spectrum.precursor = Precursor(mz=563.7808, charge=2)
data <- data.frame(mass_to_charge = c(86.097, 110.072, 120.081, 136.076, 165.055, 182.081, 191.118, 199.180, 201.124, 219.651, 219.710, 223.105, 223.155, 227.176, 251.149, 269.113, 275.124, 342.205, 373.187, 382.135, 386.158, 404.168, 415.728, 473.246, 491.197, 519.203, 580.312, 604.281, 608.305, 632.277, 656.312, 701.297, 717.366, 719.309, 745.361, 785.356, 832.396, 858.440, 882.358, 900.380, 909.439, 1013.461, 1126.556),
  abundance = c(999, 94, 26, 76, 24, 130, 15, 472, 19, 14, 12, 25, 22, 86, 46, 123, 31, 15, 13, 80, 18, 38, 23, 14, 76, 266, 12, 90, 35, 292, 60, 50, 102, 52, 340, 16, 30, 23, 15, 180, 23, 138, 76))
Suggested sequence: LLDEHHISY
Estimated confidence: 99%
Molecular formula: C51H75N13O16
Calculated mass: 1125.5455 Da
Mass error: +1.4 ppm
Matched intensity: 76%
Bond coverage: 8 of 8
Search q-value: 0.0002
Protein match: Cytospin-A (SPECC1L, Q69YQ0)
Residues: 469-477
Measured neutral mass: 1125.547 Da
Stretches of unproven order: none
Fragment assignments:
imm. L/I 86.097
imm. H 110.072
imm. Y 136.076
y1 182.081
a2 199.180
internal-IS 201.124
internal-HI-28 223.155
b2 227.176
internal-HI 251.149
y2 269.113
internal-HH 275.124
b3 342.205
b6^2 373.187
internal-DEH 382.135
internal-EHH-18 386.158
internal-EHH 404.168
b8^2 473.246
a5 580.312
b5 608.305
y5 656.312
a6 717.366
b6 745.361
y6 785.356
b7 858.440
y7-18 882.358
y7 900.380
y8 1013.461
precursor 1126.556

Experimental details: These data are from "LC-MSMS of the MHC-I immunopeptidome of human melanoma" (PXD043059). Species: Homo sapiens. Sample details: extract: MHC class I immunoprecipitated peptides. A protease was not used on the sample before the peptides were measured. Run on orbitrap.